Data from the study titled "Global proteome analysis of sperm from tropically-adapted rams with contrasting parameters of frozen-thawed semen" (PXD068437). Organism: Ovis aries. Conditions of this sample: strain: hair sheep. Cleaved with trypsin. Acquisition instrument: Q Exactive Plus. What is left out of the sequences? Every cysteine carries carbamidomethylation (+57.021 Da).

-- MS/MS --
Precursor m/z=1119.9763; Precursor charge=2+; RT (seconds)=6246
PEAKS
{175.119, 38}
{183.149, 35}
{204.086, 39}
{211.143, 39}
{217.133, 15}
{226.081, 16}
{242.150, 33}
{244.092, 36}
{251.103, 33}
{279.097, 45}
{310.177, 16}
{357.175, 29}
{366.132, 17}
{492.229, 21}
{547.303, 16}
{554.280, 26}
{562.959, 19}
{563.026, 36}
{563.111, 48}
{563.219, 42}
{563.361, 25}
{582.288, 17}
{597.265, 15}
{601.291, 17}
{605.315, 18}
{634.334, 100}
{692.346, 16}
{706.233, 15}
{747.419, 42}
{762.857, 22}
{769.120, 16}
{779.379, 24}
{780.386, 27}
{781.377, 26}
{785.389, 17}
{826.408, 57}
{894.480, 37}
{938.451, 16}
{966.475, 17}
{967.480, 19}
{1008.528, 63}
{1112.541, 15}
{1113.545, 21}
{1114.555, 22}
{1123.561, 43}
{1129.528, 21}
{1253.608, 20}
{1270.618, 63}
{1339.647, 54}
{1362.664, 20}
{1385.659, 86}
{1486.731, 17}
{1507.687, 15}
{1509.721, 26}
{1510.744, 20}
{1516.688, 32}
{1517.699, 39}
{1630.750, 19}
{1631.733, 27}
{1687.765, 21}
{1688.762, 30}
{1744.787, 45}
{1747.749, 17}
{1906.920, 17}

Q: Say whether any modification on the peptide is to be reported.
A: Negative.

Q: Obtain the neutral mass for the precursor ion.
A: (m/z − 1.00728) × 2 = 2237.938 Da.

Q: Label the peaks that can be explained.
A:
175.119 → y1 +R
547.303 → y4 +CLV
634.334 → y5 +S
747.419 → y6 +I
894.480 → y7 +F
1008.528 → y8 +N
1123.561 → y9 +D
1270.618 → y10 +F
1385.659 → y11 +D
1516.688 → y12 +M
1630.750 → y13 +N
1687.765 → y14 +G
1744.787 → y15 +G
251.103 → b2 +YS
366.132 → b3 +D
1253.608 → y10-17
706.233 → b7-17
226.081 → int(EGG-18)
244.092 → int(EGG)
1517.699 → y12 iso1
1688.762 → y14 iso1

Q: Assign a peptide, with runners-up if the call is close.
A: YSDEGGNMDFDNFISCLVR, confident

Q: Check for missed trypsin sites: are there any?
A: No missed cleavages.

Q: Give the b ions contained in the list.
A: b2 and b3.

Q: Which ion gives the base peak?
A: The peak at m/z 634.334 is the ion y5, which here means the last 5 residues (SCLVR), charge 1+.

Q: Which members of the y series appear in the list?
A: y1, y4, y5, y6, y7, y8, y9, y10, y11, y12, y13, y14 and y15.